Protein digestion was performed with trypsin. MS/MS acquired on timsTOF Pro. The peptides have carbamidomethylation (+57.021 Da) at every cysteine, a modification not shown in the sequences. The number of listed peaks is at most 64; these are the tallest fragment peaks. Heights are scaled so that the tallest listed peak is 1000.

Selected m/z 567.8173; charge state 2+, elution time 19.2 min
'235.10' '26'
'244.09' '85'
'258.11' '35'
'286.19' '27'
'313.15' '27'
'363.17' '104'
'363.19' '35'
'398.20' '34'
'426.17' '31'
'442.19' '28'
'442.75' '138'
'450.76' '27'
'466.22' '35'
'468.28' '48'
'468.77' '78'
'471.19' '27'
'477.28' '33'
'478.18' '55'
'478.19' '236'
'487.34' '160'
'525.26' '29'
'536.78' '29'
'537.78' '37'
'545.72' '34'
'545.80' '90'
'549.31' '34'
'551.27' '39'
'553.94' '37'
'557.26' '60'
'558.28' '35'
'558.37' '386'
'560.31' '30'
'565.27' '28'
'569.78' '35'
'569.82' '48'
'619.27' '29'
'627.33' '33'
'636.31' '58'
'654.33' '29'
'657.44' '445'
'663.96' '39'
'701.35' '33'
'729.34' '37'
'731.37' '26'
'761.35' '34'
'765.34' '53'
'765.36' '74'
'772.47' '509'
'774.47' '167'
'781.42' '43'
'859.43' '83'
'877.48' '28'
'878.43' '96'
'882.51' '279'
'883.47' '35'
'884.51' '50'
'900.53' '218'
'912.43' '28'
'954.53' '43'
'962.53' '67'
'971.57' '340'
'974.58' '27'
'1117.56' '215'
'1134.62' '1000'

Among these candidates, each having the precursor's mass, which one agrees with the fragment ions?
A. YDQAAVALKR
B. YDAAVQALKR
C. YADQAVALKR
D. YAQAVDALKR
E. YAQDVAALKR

YAQDVAALKR (E).

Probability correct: 99%
What each peak is:
| m/z | ion |
|---|---|
| 1134.62 | precursor |
| 772.47 | y7 |
| 657.44 | y6 |
| 558.37 | y5 |
| 971.57 | y9 |
| 882.51 | y8-H2O |
| 478.19 | b4 |
| 900.53 | y8 |
| 487.34 | y4 |
| 363.17 | b3 |
| 244.09 | int(QD) |
| 954.53 | y9-NH3 |
| 477.28 | y9-H2O++ |
| 286.19 | y2-NH3 |